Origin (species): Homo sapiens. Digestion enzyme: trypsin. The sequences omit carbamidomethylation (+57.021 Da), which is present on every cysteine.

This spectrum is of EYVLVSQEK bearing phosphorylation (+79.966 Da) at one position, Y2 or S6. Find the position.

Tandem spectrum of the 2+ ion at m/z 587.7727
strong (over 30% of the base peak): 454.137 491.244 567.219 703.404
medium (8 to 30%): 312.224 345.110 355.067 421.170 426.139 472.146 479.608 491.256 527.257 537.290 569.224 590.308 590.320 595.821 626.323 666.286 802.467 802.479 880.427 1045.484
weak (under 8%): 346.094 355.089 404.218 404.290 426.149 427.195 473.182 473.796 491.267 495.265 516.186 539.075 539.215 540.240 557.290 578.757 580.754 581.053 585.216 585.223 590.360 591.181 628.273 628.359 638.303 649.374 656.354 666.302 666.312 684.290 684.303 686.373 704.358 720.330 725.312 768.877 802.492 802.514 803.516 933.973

When tested against y4 at 491.244, y6 at 703.404 and y7 at 802.467, the placement at Y2 holds and the placement at S6 does not. EY(+79.97)VLVSQEK, modified at Y2.

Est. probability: 0.99
Matched peaks: [(491.244, "y4"), (703.404, "y6"), (454.137, "b3-H2O"), (567.219, "b4-H2O"), (802.467, "y7"), (590.308, "y5"), (355.067, "b2-H2O"), (472.146, "b3"), (1045.484, "y8"), (666.286, "b5-H2O"), (312.224, "int. VLV"), (578.757, "parent-H2O++"), (686.373, "y6-NH3"), (585.223, "b4"), (404.218, "y3"), (684.303, "b5")]